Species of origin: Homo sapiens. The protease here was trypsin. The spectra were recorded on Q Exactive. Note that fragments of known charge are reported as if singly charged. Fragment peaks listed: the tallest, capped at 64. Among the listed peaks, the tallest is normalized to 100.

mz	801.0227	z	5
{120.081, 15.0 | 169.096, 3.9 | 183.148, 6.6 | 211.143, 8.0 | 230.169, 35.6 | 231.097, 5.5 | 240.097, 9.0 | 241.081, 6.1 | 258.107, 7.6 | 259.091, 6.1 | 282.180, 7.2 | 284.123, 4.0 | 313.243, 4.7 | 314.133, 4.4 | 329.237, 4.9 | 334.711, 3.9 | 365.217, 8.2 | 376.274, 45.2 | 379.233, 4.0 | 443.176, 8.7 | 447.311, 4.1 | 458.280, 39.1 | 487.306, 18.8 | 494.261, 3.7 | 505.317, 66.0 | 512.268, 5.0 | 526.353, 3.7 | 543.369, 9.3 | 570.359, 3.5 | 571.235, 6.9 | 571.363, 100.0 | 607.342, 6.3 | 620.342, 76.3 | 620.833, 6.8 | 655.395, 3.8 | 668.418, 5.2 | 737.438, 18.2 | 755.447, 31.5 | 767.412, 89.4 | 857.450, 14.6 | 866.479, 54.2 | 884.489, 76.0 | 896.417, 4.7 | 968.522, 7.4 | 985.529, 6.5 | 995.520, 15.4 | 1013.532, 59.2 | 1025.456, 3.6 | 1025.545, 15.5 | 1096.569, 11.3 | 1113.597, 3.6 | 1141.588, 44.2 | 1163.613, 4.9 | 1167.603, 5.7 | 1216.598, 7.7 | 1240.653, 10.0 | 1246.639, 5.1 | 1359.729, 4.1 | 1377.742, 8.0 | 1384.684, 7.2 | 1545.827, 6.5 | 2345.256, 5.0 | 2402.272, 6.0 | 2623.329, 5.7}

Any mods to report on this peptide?
Yes. To be listed: a TMT 6/10/11-plex tag on the N-terminus, a TMT 6/10/11-plex tag on K19 and a TMT 6/10/11-plex tag on K31.

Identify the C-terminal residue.
K (lysine).

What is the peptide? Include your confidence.
(+229.16)-VELPSEEQVSGSQGPSEEK(+229.16)PAPLATEVFDEK(+229.16) [99%]

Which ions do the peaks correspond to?
b_3 (571.363); y_4 (767.412); y_3 (620.342); b_6 (884.489); y_2 (505.317); b_7 (1013.532); y_5 (866.479); y_1 (376.274); b_8 (1141.588); b_2 (458.280); cleaved tag (230.169); b_5 (755.447); y_2-H2O (487.306); b_5-H2O (737.438); y_6 (995.520); imm F (120.081); y_7 (1096.569); b_9 (1240.653); a_3 (543.369); int EQ-H2O (240.097); int PSEE (443.176); y_10 (1377.742); int LP (211.143); int EQ (258.107); int APL (282.180); int PSEEQ (571.235); int LP-CO (183.148); y_12 (1545.827); int EE-H2O (241.081); int EE (259.091); y_18 (2402.272); y_8 (1167.603); int TE (231.097); b_4 (668.418); int PLATE (512.268); y_17 (2345.256); b_1 (329.237); int PSE (314.133); y_10-H2O (1359.729); int PAPL (379.233); int PA (169.096); int EK(+229.16)PA (655.395); int K(+229.16)PA (526.353); a_8 (1113.597)

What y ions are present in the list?
y1, y2, y3, y4, y5, y6, y7, y8, y10, y12, y17 and y18.

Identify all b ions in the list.
b1, b2, b3, b4, b5, b6, b7, b8 and b9.